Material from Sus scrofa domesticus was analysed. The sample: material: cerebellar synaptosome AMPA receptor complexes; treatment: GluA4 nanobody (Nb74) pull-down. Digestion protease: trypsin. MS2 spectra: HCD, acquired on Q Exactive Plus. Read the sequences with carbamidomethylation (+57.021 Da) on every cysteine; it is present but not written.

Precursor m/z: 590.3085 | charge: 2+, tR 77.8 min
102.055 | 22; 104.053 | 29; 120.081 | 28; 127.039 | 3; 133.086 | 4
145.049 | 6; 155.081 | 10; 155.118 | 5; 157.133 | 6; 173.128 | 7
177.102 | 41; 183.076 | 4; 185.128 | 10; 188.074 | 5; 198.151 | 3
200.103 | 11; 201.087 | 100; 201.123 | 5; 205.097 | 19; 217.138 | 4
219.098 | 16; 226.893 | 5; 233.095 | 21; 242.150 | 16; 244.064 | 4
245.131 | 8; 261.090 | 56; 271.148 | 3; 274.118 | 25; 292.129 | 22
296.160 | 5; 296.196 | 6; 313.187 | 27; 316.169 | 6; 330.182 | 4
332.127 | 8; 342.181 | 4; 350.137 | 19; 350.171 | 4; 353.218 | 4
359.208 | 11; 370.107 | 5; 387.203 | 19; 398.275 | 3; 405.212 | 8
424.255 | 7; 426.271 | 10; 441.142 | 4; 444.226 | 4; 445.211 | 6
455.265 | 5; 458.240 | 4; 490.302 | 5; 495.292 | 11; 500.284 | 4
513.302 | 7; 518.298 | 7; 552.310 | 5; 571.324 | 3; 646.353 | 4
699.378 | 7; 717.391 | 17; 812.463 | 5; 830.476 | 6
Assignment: GFSILQAIMEA
Probability correct: 99%
Theoretical neutral mass: 1178.6005 Da
Share of listed intensity explained: 81%
Measured neutral mass: 1178.602 Da
Ion assignments: 102.055 imm(E), 104.053 imm(M), 120.081 imm(F), 157.133 internal AI-CO, 173.128 internal SI-CO, 177.102 a2, 185.128 internal AI, 200.103 internal QA, 201.087 y2-H2O, 201.123 internal SI, 205.097 b2, 217.138 internal IM-CO, 219.098 y2, 233.095 internal ME-CO, 242.150 internal LQ, 245.131 internal IM, 261.090 internal ME, 274.118 b3-H2O, 292.129 b3, 313.187 internal LQA, 316.169 internal AIM, 332.127 y3-H2O, 350.137 y3, 387.203 b4-H2O, 405.212 b4, 426.271 internal ILQA, 444.226 internal QAIM, 445.211 y4-H2O, 490.302 a5, 500.284 b5-H2O, 518.298 b5, 646.353 b6, 699.378 b7-H2O, 717.391 b7, 812.463 b8-H2O, 830.476 b8